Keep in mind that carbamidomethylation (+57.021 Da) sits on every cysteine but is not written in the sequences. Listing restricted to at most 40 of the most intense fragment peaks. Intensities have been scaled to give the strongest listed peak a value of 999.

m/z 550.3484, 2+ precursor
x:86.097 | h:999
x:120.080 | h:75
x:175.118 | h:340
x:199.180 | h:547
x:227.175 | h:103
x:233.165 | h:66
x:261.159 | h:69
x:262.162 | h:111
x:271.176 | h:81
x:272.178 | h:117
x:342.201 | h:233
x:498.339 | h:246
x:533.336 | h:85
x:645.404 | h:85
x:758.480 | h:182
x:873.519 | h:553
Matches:
1. IIDLFPILR (prob. 0.50)
2. LLDLFPILR (prob. 0.50)
Observed mass: 1098.682 Da
Assignments (best match): L/I immonium 86.097; F immonium 120.080; y1+ 175.118; a2+ 199.180; b2+ 227.175; internal LF-CO 233.165; internal LF 261.159; y2-NH3+ 271.176; b3+ 342.201; y4+ 498.339; y5+ 645.404; y6+ 758.480; y7+ 873.519

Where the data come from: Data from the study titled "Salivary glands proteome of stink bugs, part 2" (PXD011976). organism=Nezara viridula. The sample: material: salivary glands; sex and stage: mature female; extract: soluble protein extract, trypsin digest. Protein digestion was performed with trypsin. Run on Q Exactive Plus.